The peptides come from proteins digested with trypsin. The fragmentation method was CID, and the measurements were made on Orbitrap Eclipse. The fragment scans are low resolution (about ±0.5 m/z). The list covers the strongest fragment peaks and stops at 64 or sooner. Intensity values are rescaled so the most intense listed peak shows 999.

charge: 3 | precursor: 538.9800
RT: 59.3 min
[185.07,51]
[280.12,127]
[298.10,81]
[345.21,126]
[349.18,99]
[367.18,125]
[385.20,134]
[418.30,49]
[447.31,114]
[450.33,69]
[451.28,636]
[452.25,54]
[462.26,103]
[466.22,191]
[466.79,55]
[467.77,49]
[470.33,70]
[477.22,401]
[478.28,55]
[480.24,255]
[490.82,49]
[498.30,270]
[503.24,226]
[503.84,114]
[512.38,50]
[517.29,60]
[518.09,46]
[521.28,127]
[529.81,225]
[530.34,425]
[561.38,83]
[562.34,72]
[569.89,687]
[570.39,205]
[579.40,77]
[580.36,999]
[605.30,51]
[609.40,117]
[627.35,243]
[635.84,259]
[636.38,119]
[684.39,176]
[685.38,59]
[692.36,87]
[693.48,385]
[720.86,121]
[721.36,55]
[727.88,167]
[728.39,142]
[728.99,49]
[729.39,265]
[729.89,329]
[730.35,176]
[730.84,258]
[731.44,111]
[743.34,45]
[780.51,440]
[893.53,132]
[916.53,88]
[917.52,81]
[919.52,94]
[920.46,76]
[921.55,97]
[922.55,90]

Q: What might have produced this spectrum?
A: [+304.2071]-GDQLGRPLELGR
Est. probability: 0.99

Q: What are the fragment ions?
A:
  569.89 y10(2+)
  477.22 b2
  635.84 b9(2+)
  466.22 b6(2+)
  684.39 y6
  345.21 y3
  720.86 b11(2+)
  692.36 b10(2+)
  685.38 y6 iso1
  478.28 b2 iso1
  605.30 b3